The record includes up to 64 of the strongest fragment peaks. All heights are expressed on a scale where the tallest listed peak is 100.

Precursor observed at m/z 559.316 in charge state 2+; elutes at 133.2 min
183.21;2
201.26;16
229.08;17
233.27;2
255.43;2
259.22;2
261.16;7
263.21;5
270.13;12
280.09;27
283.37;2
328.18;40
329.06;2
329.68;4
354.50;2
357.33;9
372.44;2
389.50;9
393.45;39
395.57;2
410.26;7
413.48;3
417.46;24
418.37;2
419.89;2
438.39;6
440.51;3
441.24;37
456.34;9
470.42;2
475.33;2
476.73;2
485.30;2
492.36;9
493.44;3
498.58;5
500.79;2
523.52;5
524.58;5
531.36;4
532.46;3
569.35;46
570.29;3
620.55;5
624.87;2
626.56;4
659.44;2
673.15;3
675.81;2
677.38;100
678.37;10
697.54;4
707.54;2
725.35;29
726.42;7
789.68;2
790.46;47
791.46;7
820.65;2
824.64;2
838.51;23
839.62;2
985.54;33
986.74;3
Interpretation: DLVIGAGVLFN, probability 0.99
PTMs: none
Theoretical neutral mass: 1116.6179 Da
Explained intensity: 68%
Bonds covered: 8 of 10
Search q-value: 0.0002
Source protein: Probable pyruvate decarboxylase Pdc101 (pdc101, Q92345)
Position in protein: 285-295
Measured neutral mass: 1116.617 Da
Residues the ladder does not order: D1-L2, G5-A6
Fragment ions:
280.09 y2
492.36 y4
677.38 y7
790.46 y8
229.08 b2
328.18 b3
441.24 b4
569.35 b6
725.35 b8
838.51 b9
985.54 b10
263.21 y2-NH3
201.26 a2
493.44 y4 M+1
570.29 b6 M+1
678.37 y7 M+1
726.42 b8 M+1
791.46 y8 M+1
839.62 b9 M+1
986.74 b10 M+1

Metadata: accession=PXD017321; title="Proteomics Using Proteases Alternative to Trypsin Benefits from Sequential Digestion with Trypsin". This sample is of Schizosaccharomyces pombe OY26 origin. Tandem mass spectra were obtained on LTQ Orbitrap Elite by means of CID fragmentation. Expect fragment mass errors of up to 0.5 m/z.